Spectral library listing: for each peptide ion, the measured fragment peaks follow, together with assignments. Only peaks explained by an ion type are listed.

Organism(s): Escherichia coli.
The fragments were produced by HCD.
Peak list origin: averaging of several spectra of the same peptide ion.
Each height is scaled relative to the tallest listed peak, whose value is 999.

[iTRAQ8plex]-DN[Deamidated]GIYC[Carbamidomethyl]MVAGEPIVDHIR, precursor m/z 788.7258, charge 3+
102.056	260 <immonium E>
104.053	680 <immonium M>
110.072	344 <immonium H>
133.044	554 <immonium C(cam)>
136.076	999 <immonium Y>
171.113	139 <int. GI>
175.119	373 <y1>
183.150	268 <int. PI-28>
211.144	214 <int. PI>
288.204	83 <y2>
305.211	306 <intact tag>
420.237	283 <b1>
425.261	802 <y3>
535.266	421 <b2>
592.286	334 <b3>
639.362	260 <y5>
677.376	182 <a4>
705.370	705 <b4>
752.436	80 <y6>
849.498	736 <y7>
868.439	481 <b5>
1028.457	396 <b6>
1035.566	353 <y9>
1106.600	445 <y10>
1159.508	335 <b7>
1205.652	160 <y11>
Est. probability: 0.99

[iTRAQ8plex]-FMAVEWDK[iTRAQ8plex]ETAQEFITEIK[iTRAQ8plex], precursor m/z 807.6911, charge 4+
101.072	132 <immonium Q>
102.056	249 <immonium E>
104.053	110 <immonium M>
159.093	293 <immonium W>
305.211	286 <intact tag>
451.318	999 <y1>
564.403	585 <y2>
583.325	150 <b2>
654.359	267 <b3>
693.445	156 <y3>
753.430	219 <b4>
794.496	408 <y4>
872.962	94 <b9(2+)>
873.458	131 <b9(2+) M+1>
882.470	203 <b5>
907.577	88 <y5>
914.480	67 <b10-18(2+)>
959.007	85 <b11(2+)>
959.510	136 <b11(2+) M+1>
1023.035	114 <b12(2+)>
1087.565	260 <b13(2+)>
1161.089	92 <b14(2+)>
1183.575	94 <b7>
Est. probability: 0.99